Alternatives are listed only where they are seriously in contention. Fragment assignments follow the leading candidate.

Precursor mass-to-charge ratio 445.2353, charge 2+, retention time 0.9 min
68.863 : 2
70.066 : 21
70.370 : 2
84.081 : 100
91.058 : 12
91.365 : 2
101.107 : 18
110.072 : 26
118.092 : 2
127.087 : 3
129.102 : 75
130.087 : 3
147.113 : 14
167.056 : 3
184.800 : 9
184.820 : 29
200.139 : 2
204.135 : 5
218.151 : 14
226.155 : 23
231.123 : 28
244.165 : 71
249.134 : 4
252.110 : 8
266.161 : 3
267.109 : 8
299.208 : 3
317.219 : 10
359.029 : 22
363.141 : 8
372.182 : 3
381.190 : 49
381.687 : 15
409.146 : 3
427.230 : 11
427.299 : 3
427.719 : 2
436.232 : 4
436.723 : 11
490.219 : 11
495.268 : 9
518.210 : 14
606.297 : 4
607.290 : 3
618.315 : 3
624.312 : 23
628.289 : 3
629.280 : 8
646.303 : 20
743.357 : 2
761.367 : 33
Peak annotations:
| m/z | ion |
|---|---|
| 70.066 | immonium P |
| 84.081 | immonium K-NH3 |
| 101.107 | a1 |
| 110.072 | immonium H |
| 129.102 | y1-H2O |
| 130.087 | y1-NH3 |
| 147.113 | y1 |
| 226.155 | y2-H2O |
| 244.165 | y2 |
| 249.134 | b2-NH3 |
| 252.110 | internal NH |
| 266.161 | b2 |
| 267.109 | internal HE |
| 372.182 | b6++ |
| 381.190 | y6++ |
| 436.232 | parent-H2O++ |
| 436.723 | parent-NH3++ |
| 495.268 | y4 |
| 518.210 | internal HENH |
| 606.297 | y5-H2O |
| 607.290 | y5-NH3 |
| 618.315 | a5 |
| 624.312 | y5 |
| 628.289 | b5-H2O |
| 629.280 | b5-NH3 |
| 646.303 | b5 |
| 743.357 | b6 |
| 761.367 | y6 |
Peptide matches:
* KHENHPK (98%)
PTMs: none | Formula: C38H60N14O11 | Precursor mass error: -0.6 ppm | Matched intensity: 74% | Cleavages seen: 5 of 6 | Protein's organism: Homo sapiens

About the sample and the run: Source species: Homo sapiens. Sample details: material: high-grade serous ovarian tumour tissue; clinical group: high-grade serous ovarian cancer. Peptides were produced with trypsin as the protease. Fragmentation was done with HCD.